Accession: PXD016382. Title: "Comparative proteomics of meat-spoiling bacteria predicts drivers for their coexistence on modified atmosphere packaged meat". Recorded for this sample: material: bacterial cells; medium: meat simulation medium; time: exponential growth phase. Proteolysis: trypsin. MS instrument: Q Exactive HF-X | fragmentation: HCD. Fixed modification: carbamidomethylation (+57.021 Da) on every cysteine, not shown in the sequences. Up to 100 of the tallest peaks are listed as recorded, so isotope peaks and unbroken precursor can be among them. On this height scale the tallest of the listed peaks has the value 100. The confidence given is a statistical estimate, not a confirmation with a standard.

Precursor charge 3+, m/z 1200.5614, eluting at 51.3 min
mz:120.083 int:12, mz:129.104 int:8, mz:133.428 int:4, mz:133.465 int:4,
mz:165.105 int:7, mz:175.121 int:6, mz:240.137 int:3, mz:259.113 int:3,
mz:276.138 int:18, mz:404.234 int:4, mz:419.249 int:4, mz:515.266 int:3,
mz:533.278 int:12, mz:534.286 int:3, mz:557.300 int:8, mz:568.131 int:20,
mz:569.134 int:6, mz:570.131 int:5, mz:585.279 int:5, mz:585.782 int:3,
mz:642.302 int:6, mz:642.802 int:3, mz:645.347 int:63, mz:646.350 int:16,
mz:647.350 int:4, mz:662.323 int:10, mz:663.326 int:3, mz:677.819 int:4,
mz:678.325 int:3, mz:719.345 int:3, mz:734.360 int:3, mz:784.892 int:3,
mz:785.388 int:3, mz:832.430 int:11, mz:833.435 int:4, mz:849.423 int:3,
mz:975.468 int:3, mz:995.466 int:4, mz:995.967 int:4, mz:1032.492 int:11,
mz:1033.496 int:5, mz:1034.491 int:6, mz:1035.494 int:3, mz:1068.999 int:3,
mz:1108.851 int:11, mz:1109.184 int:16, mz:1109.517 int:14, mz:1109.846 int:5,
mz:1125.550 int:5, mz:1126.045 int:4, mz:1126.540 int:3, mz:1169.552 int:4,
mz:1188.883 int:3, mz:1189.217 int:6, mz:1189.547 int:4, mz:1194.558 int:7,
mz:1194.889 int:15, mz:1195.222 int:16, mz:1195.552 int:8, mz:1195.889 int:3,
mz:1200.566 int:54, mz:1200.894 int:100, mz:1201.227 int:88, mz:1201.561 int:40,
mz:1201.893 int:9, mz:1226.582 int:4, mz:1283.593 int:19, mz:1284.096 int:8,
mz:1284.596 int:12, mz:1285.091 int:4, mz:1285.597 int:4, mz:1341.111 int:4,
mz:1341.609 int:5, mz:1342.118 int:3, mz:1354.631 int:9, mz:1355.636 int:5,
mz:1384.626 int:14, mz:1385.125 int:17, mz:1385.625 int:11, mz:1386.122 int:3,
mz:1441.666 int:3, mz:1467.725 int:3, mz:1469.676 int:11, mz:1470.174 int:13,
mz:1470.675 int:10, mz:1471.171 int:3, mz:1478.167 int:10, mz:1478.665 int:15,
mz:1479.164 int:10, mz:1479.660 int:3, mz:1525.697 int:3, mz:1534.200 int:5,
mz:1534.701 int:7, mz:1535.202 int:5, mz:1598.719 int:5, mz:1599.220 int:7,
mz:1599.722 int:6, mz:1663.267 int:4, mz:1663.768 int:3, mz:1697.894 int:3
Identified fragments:
m/z 175.121: y1 +R
m/z 419.249: y3 +ML
m/z 645.347: y5 +PE
m/z 975.468: y8 +TND
m/z 1032.492: y9 +G
m/z 1169.552: y10 +H
m/z 585.279: y10^2
m/z 1226.582: y11 +G
m/z 1283.593: y12 +G
m/z 642.302: y12^2
m/z 1354.631: y13 +A
m/z 677.819: y13^2
m/z 1467.725: y14 +L
m/z 734.360: y14^2
m/z 784.892: y15^2 +T
m/z 995.466: y18^2 +YEE
m/z 1068.999: y19^2 +F
m/z 1125.550: y20^2 +L
m/z 1341.111: y24^2
m/z 1384.626: y25^2 +S
m/z 1469.676: y27^2 +GI
m/z 1534.200: y28^2 +E
m/z 1598.719: y29^2 +E
m/z 1108.851: y30^3 +K
m/z 276.138: b2 +FQ
m/z 404.234: b3 +K
m/z 533.278: b4 +E
m/z 662.323: b5 +E
m/z 719.345: b6 +G
m/z 832.430: b7 +I
m/z 1034.491: b9 +SD
m/z 1478.167: b27^2
m/z 259.113: b2-17
m/z 515.266: b4-18
m/z 1194.558: p-18^3
m/z 1200.566: p^3
m/z 120.083: immonium F
m/z 534.286: b4 M+1
m/z 585.782: y10^2 M+1
m/z 642.802: y12^2 M+1
m/z 646.350: y5 M+1
m/z 647.350: y5 M+2
m/z 663.326: b5 M+1
m/z 678.325: y13^2 M+1
m/z 785.388: y15^2 M+1
m/z 833.435: b7 M+1
m/z 995.967: y18^2 M+1
m/z 1033.496: y9 M+1
m/z 1035.494: b9 M+1
m/z 1109.184: y30^3 M+1
m/z 1109.517: y30^3 M+2
m/z 1109.846: y30^3 M+3
m/z 1126.045: y20^2 M+1
m/z 1126.540: y20^2 M+2
m/z 1194.889: p-18^3 M+1
m/z 1195.222: p-18^3 M+2
m/z 1195.552: p-18^3 M+3
m/z 1200.894: p^3 M+1
m/z 1201.227: p^3 M+2
m/z 1201.561: p^3 M+3
m/z 1284.596: y12 M+1
m/z 1285.597: y12 M+2
m/z 1341.609: y24^2 M+1
m/z 1342.118: y24^2 M+2
m/z 1355.636: y13 M+1
m/z 1385.125: y25^2 M+1
m/z 1385.625: y25^2 M+2
m/z 1386.122: y25^2 M+3
m/z 1470.174: y27^2 M+1
m/z 1470.675: y27^2 M+2
m/z 1471.171: y27^2 M+3
m/z 1478.665: b27^2 M+1
m/z 1479.164: b27^2 M+2
m/z 1479.660: b27^2 M+3
m/z 1534.701: y28^2 M+1
m/z 1535.202: y28^2 M+2
m/z 1599.220: y29^2 M+1
m/z 1599.722: y29^2 M+2
Putative peptide: FQKEEGISDSNDLFYEETLAGGHGTNDPEMLR
Confidence: 99%
Modified residues: none | Chemical formula: C154H231N41O57S | Theoretical neutral mass: 3598.6158 Da | Mass error: +12.9 ppm | Taxon: Carnobacterium maltaromaticum | Observed mass: 3598.662 Da